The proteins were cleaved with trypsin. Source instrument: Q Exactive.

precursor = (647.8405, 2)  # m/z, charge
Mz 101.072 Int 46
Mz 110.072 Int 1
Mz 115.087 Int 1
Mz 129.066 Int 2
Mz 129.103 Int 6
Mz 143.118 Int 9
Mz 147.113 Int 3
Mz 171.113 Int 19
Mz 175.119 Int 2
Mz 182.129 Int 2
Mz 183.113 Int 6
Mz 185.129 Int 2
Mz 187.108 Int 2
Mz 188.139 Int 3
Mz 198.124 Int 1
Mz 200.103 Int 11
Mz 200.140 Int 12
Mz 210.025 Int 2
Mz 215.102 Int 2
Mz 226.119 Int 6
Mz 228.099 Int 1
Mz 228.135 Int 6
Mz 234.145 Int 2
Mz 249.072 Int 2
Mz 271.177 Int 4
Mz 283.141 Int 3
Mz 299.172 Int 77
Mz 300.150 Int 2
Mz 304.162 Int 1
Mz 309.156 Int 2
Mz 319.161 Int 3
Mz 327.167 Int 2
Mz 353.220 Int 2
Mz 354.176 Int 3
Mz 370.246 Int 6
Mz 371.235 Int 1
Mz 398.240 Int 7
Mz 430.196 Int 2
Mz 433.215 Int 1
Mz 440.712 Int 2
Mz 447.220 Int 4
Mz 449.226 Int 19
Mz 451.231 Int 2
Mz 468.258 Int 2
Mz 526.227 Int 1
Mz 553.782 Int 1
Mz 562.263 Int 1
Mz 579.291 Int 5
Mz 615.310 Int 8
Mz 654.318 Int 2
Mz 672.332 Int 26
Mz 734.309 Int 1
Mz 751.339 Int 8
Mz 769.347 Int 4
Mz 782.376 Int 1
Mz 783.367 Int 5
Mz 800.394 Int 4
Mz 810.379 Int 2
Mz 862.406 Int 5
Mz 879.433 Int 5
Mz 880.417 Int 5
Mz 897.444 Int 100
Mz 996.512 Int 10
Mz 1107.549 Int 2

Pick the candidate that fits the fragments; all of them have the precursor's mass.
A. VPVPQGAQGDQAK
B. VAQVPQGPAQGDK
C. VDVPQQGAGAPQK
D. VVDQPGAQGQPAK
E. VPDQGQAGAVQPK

B = VAQVPQGPAQGDK.

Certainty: 0.99
Interpreted peaks:
101.072 → imm. Q
129.103 → y1-H2O
143.118 → a2
147.113 → y1
171.113 → b2
198.124 → int PQ-CO
200.103 → int AQ
200.140 → int QV-CO
226.119 → int PQ
228.135 → int QV
271.177 → a3
283.141 → int PQG
299.172 → b3
319.161 → y3
354.176 → int QGPA
370.246 → a4
398.240 → b4
430.196 → y4-NH3
440.712 → y9-NH3 2+
447.220 → y4
449.226 → y9 2+
451.231 → int PQGPA
553.782 → y11-H2O 2+
579.291 → int PQGPAQ
615.310 → y6
654.318 → y7-H2O
672.332 → y7
782.376 → y8-H2O
783.367 → y8-NH3
800.394 → y8
879.433 → y9-H2O
880.417 → y9-NH3
897.444 → y9
996.512 → y10
1107.549 → y11-NH3